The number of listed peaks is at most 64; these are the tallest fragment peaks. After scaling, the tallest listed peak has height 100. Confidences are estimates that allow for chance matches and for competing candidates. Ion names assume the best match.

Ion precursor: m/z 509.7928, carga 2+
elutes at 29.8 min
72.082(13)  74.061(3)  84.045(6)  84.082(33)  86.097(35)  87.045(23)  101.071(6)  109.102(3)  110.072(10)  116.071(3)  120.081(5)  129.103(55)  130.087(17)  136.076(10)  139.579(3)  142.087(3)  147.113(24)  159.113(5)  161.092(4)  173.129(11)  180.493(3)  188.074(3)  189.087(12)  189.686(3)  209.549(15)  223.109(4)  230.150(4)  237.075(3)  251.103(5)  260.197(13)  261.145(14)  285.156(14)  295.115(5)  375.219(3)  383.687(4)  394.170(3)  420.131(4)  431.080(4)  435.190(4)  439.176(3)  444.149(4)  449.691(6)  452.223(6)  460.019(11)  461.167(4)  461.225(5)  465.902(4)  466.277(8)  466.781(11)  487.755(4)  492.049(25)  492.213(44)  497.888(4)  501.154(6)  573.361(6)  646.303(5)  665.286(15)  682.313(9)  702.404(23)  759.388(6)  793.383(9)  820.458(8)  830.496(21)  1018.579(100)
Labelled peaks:
- 147.11: y1 +K
- 260.20: y2 +L
- 573.36: y5 +EAI
- 702.40: y6 +E
- 830.50: y7 +K
- 466.28: y8 2+ +T
- 189.09: b2 +ST
- 646.30: b6
- 759.39: b7 +I
- 129.10: y1-H2O
- 130.09: y1-NH3
- 161.09: a2
- 1018.58: precursor
- 74.06: immonium T
- 84.05: immonium E-H2O
- 84.08: immonium K-NH3
- 86.10: immonium L/I
Candidate: STKEEAILK
Confidence in the match: almost certain, 99%
Chemical formula: C44H79N11O16 | Theoretical neutral mass: 1017.5706 Da | Explained intensity: 50% | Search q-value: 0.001 | Protein's organism: Homo sapiens | Observed mass: 1017.571 Da

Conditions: This one is from Homo sapiens. Sample conditions: material: lung tumor tissue; clinical group: non-small cell lung carcinoma; extract: MHC class I immunoprecipitation (W6/32), eluted peptides. Keep in mind that nobody digested this sample with a protease before measuring it. For these measurements the instrument was orbitrap.